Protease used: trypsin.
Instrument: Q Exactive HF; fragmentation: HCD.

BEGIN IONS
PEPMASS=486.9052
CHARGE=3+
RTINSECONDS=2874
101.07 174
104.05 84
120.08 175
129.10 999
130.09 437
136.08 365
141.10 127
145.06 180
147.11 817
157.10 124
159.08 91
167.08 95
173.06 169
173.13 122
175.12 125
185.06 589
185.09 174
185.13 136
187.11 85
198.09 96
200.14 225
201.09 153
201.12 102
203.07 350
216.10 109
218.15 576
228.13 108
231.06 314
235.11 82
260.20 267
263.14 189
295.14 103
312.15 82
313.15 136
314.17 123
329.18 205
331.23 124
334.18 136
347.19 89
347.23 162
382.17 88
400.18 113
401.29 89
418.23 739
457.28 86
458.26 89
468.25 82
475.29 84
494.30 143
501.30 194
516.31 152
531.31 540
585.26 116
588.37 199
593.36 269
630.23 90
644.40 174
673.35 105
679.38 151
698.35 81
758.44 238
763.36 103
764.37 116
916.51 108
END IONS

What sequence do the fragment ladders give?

Taking the precursor at m/z 486.9052 with its charge of 3+, we get a neutral mass of 1457.694 Da.

y series (read from the C-terminus; start 19.018, water plus a proton):
y1 147.11: +128.09 = K
y2 218.15: +71.04 = A
y3 347.19: +129.04 = E
y4 418.23: +71.04 = A
y5 531.31: +113.08 = L/I
y6 644.40: +113.09 = L/I
y7 758.44: +114.04 = N
y9 916.51: +158.07 = a gap, perhaps A + S, or G + T
MH+ exceeds the last y ion by 542.19, corresponding to a gap that this step does not resolve

b ladder from the N-terminus, baseline proton = 1.007:
b2 231.06: +230.05 = possibly D + D
b 630.23: +399.17 = a gap that this step does not resolve

Between the cleavages of b 231.06 and y 916.51, by the precursor mass: 312.14 = a gap that this step does not resolve
Between the cleavages of b 630.23 and y 916.51, by the precursor mass: 87.03 = S
Between the cleavages of b 630.23 and y 758.44, by the precursor mass: 71.04 = A

The steps fix [gap 230.05][gap 312.14]SANLLAEAK, where a mass stands for residues that they leave open. Mass does not tell L from I, so L stands for either.

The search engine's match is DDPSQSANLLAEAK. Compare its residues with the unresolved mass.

230.05 Da is DD, whose residues add up to 230.054.
312.14 Da is PSQ, whose residues add up to 312.143.
Whole peptide: calculated 1457.700 Da, measured 1457.694.

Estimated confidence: 0.99
Fragment matches: 147.11: y1 | 218.15: y2 | 347.19: y3 | 418.23: y4 | 531.31: y5 | 644.40: y6 | 758.44: y7 | 916.51: y9 | 231.06: b2 | 630.23: b6 | 129.10: y1-H2O | 130.09: y1-NH3 | 200.14: y2-H2O | 201.12: y2-NH3 | 329.18: y3-H2O | 203.07: a2 | 295.14: internal-PSQ-H2O | 313.15: internal-PSQ | 314.17: internal-LAE | 400.18: internal-PSQS | 585.26: internal-PSQSAN | 101.07: Imm-Q